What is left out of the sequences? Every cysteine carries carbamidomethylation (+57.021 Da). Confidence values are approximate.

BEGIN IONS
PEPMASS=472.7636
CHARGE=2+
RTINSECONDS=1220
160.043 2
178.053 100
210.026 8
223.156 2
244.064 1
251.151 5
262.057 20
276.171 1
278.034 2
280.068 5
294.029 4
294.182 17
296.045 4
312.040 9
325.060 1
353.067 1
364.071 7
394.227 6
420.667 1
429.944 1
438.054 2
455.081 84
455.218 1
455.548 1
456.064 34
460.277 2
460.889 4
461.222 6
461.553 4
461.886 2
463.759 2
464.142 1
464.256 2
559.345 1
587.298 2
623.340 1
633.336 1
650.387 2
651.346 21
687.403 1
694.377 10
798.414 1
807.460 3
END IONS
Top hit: HLATIDFK
ID confidence: firm, 99%
Modified residues: none
Calculated mass: 943.5127 Da
Precursor error: -0.1 ppm
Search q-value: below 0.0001
Precursor neutral mass: 943.513 Da
Assignments:
mz,ion
294.182,y2
623.340,y5
694.377,y6
807.460,y7
251.151,b2
651.346,b6
798.414,b7
276.171,y2-H2O
633.336,b6-H2O
223.156,a2
463.759,p-H2O 2+

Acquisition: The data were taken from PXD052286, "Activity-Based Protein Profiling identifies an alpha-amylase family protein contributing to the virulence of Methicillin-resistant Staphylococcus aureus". Taxon: Staphylococcus aureus. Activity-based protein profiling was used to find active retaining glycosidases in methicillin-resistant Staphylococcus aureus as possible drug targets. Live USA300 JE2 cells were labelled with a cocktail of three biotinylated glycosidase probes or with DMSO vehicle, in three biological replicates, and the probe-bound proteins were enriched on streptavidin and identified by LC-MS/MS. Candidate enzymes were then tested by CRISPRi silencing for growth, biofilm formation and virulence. Sample conditions: strain: USA300 JE2; material: cells; medium: tryptic soy agar with 100 mM MgCl2; time: 24 h growth; extract: streptavidin enrichment of probe-labelled proteins. Protein cleavage by trypsin. MS/MS on LTQ Orbitrap, fragmentation by CID.